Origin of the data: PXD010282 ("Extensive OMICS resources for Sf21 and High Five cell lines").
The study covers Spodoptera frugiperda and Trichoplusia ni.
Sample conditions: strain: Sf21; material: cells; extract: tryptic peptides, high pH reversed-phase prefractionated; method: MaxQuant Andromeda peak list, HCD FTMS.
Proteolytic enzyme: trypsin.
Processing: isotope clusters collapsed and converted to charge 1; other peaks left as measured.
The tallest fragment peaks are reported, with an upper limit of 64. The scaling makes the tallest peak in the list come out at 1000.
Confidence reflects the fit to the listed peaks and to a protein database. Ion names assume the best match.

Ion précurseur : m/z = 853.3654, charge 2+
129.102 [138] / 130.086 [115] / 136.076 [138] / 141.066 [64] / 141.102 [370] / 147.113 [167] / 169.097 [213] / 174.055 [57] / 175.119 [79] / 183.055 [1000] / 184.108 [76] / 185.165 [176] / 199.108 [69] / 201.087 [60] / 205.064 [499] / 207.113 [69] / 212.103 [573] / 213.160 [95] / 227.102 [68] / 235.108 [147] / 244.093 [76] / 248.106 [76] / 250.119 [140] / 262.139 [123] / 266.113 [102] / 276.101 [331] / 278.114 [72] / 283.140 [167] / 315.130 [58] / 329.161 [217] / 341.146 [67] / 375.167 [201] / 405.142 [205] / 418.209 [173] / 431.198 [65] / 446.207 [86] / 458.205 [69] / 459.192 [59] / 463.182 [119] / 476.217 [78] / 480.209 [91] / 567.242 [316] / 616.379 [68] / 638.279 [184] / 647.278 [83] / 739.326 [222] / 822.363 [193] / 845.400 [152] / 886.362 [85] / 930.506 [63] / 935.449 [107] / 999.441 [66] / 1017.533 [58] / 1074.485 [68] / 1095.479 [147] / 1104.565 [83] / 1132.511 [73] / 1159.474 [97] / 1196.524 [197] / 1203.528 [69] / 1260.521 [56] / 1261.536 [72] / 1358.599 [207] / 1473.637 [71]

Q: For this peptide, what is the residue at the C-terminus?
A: Lysine [K].

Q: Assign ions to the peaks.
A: 129.10 = y1-H2O; 130.09 = y1-NH3; 136.08 = Imm-Y; 141.10 = a2; 147.11 = y1; 169.10 = b2; 262.14 = y2; 266.11 = b3-NH3; 283.14 = b3; 375.17 = internal PNY; 418.21 = a4; 446.21 = b4; 463.18 = y3-NH3; 476.22 = internal PNYT; 480.21 = y3; 567.24 = y4; 638.28 = y5; 739.33 = y6; 822.36 = y7-CH4SO; 886.36 = y7; 935.45 = y8-CH4SO; 999.44 = y8; 1095.48 = y9-CH4SO; 1159.47 = y9; 1196.52 = y10-CH4SO; 1260.52 = y10; 1473.64 = y12-CH4SO

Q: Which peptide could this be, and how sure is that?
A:
* APNYTC[+57.0215]LM[+15.9949]TASW[+31.9898]DK - high

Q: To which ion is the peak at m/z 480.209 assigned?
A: mz=480.209; ion=y3; description=the last 3 residues (WDK), charge 1+

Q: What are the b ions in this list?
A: b2, b3 and b4.

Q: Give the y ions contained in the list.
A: y1, y2, y3, y4, y5, y6, y7, y8, y9 and y10.